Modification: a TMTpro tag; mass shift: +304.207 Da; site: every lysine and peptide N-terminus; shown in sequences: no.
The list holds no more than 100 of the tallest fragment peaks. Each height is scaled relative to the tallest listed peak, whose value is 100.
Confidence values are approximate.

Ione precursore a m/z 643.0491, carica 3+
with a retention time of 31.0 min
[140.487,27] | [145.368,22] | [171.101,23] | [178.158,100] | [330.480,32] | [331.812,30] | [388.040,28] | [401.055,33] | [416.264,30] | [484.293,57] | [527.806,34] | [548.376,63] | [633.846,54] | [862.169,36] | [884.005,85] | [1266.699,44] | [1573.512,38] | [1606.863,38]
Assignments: {"548.376": "y2 +PK", "484.293": "b3++ +KDD", "527.806": "b4++ +S", "1266.699": "b6 +PD", "633.846": "b6++"}
Candidate: KDDSPDLPK (prob. 0.99)
Mass error: +0.6 ppm
From protein: Albumin (ALB, P02769)
Peptide ends: one end was not made by the enzyme
Order not fixed by the main ion series: K1-D3, P5-D6, P8-K9

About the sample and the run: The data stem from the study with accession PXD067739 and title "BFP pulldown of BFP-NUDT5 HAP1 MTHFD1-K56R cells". Origin (species): Homo sapiens. Experimental condition: strain: HAP1; material: cells; genotype: MTHFD1 K56R; extract: BFP pulldown. Proteolysis was carried out with trypsin. Mass spectrometer Orbitrap Fusion Lumos, fragmentation HCD.